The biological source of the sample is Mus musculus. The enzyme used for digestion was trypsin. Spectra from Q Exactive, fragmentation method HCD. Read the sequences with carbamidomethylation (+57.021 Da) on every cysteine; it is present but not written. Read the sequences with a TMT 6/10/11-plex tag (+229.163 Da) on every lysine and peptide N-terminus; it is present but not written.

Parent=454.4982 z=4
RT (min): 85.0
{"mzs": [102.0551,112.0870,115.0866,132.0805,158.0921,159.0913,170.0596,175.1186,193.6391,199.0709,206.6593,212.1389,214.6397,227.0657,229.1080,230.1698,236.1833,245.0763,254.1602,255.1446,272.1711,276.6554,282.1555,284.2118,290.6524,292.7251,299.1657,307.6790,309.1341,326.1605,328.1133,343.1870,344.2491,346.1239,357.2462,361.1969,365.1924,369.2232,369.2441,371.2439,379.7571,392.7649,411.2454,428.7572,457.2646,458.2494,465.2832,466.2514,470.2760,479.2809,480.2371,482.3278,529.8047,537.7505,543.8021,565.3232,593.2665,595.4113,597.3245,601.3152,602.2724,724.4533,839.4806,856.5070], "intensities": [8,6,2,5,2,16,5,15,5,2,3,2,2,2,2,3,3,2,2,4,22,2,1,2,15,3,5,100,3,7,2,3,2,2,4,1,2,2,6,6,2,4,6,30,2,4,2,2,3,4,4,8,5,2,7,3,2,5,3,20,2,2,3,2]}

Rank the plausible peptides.
RLIEDTEDWRPR (high, 99%)

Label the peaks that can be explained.
175.1186: y1, 272.1711: y2, 214.6397: y3++, 307.6790: y4++, 365.1924: y5++, 480.2371: y7++, 537.7505: y8++, 602.2724: y9++, 193.6391: b1++, 371.2439: b4++, 856.5070: b5, 428.7572: b5++, 479.2809: b6++, 543.8021: b7++, 601.3152: b8++, 158.0921: y1-NH3, 254.1602: y2-H2O, 255.1446: y2-NH3, 411.2454: y3-NH3, 597.3245: y4-NH3, 299.1657: y4-NH3++, 593.2665: y9-H2O++, 482.3278: b2-NH3, 595.4113: b3-NH3, 724.4533: b4-NH3, 839.4806: b5-NH3, 470.2760: b6-H2O++, 227.0657: internal-ED-H2O, 245.0763: internal-ED, 328.1133: internal-EDT-H2O, 343.1870: internal-WR, 346.1239: internal-EDT, 102.0551: immonium E, 112.0870: immonium R-NH3, 159.0913: immonium W, 230.1698: whole tag

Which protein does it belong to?
PDZ and LIM domain protein 5 (Pdlim5, Q8CI51), residues 263 to 274.

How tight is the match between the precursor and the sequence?
Against the calculated m/z of 454.4982, the error is -0.1 ppm.

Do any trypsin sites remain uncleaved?
Missed cleavages: 1; C-terminal to R1.